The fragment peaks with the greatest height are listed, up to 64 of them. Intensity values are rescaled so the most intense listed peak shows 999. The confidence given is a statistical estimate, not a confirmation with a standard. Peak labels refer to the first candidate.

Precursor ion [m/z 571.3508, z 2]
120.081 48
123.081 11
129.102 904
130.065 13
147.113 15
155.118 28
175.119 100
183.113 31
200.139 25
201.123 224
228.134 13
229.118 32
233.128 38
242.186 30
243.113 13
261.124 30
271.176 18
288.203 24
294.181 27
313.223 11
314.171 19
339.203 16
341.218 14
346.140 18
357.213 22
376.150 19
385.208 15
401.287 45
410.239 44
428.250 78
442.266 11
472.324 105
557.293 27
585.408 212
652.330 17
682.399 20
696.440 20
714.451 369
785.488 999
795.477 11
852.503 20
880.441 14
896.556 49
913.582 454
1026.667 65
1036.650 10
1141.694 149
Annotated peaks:
175.119,y1
200.139,int KA
201.123,a2
229.118,b2
242.186,int LK
271.176,y2-NH3
288.203,y2
313.223,int LKA
314.171,int AEL
339.203,b3-H2O
357.213,b3
385.208,int AELA
401.287,y3
410.239,b4-H2O
428.250,b4
442.266,int LKAE
472.324,y4
557.293,b5
585.408,y5
696.440,y6-H2O
714.451,y6
785.488,y7
896.556,y8-NH3
913.582,y8
1026.667,y9
1141.694,p
Potential peptides:
  DLKAELALLR, 99%
Modified residues: none; Formula: C51H92N14O15; Monoisotopic mass: 1140.6867 Da; Error: +0.3 ppm; Bonds covered: 9 of 9; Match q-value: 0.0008

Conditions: Taxonomy: Nicotiana benthamiana. Experimental condition: material: leaf; extract: streptavidin-enriched biotinylated proteins; treatment: biotin labelling; method: Q Exactive HF, top7; pooled peak list. Proteins were cut into peptides with trypsin. Peaks come from MaxQuant's processed lists, in which most multiply charged fragments are given as 1+.